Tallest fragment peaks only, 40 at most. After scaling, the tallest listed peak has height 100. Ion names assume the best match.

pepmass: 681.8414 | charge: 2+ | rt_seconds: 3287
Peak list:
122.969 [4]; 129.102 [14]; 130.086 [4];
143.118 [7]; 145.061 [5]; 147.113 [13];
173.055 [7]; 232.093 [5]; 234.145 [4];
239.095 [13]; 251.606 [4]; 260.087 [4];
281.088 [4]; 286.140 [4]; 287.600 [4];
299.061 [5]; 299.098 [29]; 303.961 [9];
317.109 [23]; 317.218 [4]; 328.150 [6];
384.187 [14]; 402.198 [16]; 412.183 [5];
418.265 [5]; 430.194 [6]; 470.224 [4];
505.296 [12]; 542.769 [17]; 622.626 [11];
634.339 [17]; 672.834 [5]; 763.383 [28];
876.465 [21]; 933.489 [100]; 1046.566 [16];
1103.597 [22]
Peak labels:
- 129.102: y1-H2O
- 130.086: y1-NH3
- 145.061: a2
- 147.113: y1
- 173.055: b2
- 232.093: a3
- 260.087: b3
- 299.098: b4-H2O
- 317.109: b4
- 317.218: y3
- 402.198: a5
- 412.183: b5-H2O
- 418.265: y4
- 430.194: b5
- 505.296: y5
- 634.339: y6
- 672.834: parent-H2O²⁺
- 763.383: y7
- 876.465: y8
- 933.489: y9
- 1046.566: y10
- 1103.597: y11
Proposed peptides:
  DGSGLGLEESTGLK [near certain]
Chemical formula: C56H95N15O24 | Calculated mass: 1361.6674 Da | Precursor mass error: +0.6 ppm | Matched intensity: 76% | Cleavages seen: 11 of 13 | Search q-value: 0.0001 | Measured neutral mass: 1361.668 Da | Order not shown by the fragments: D1-G2, G12-L13

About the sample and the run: This one is from Mus musculus. Sample details: strain: mHippoE-2; material: hippocampal cell line lysate; extract: RNA pulldown, streptavidin-agarose, biotin elution. enzyme=trypsin. Data acquired on Q Exactive HF.